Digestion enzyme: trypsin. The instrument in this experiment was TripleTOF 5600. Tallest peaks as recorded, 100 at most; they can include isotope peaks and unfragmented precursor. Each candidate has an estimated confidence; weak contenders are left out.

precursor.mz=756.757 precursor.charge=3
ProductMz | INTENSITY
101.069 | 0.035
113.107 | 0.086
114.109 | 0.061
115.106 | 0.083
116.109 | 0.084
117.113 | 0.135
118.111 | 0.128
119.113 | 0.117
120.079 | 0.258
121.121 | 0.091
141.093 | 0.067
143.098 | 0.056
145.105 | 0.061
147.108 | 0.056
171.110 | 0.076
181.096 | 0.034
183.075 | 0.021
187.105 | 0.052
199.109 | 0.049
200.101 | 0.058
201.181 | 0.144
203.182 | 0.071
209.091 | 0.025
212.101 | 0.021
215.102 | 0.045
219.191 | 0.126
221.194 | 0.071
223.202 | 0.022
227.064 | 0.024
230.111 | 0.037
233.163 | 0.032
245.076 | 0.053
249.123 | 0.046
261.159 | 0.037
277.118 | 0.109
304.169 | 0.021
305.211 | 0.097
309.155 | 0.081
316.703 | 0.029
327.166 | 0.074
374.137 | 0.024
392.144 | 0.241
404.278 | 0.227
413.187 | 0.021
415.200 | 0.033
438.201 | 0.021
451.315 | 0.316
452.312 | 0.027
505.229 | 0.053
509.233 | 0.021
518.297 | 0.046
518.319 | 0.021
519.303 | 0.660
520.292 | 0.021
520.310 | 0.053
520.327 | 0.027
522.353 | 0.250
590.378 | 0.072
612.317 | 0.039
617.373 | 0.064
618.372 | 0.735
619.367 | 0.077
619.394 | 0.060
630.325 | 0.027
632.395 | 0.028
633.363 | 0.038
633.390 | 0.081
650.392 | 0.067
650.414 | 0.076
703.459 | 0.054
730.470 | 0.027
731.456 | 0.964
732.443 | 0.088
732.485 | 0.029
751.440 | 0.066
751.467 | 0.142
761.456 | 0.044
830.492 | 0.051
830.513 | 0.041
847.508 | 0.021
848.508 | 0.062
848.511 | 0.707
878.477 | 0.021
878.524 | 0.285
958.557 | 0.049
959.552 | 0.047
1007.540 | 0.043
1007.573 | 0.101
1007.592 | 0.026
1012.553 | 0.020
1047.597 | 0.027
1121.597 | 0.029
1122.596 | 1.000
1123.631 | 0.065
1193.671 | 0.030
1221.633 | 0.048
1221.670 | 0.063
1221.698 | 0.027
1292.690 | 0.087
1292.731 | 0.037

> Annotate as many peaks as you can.
451.315,y1
522.353,y2
650.414,y3
751.467,y4
848.511,y5
1047.597,y7
404.278,b1
519.303,b2
618.372,b3
731.456,b4
878.524,b5
1007.573,b6
1122.596,b7
1221.670,b8
1292.690,b9
633.390,y3-NH3
830.513,y5-H2O
958.557,y6-H2O
590.378,a3
703.459,a4
1193.671,a8
171.110,int. VA
187.105,int. DV-CO
200.101,int. AQ
212.101,int. TQ-H2O
215.102,int. DV
227.064,int. ED-H2O
230.111,int. TQ
233.163,int. IF-CO
245.076,int. ED
249.123,int. FE-CO
261.159,int. IF
277.118,int. FE
309.155,int. QPT-H2O
327.166,int. QPT
392.144,int. FED
505.229,int. IFED
101.069,imm(Q)
305.211,intact tag
113.107,reporter ion
114.109,reporter ion
115.106,reporter ion
116.109,reporter ion
117.113,reporter ion
118.111,reporter ion
119.113,reporter ion
121.121,reporter ion
520.310,b2 isotope
959.552,y6-H2O isotope

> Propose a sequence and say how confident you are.
  (itraq8)-VDVIFEDVAQPTQAK(itraq8): 99%

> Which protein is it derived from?
Fibrillarin-like rRNA/tRNA 2'-O-methyltransferase (flpA, A0A097QR47), residues 143 to 157.

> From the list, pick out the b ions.
b1, b2, b3, b4, b5, b6, b7, b8 and b9.

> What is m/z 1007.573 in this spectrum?
m/z 1007.573: b6, the first 6 residues (VDVIFE), charge 1+.

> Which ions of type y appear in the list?
y1, y2, y3, y4, y5 and y7.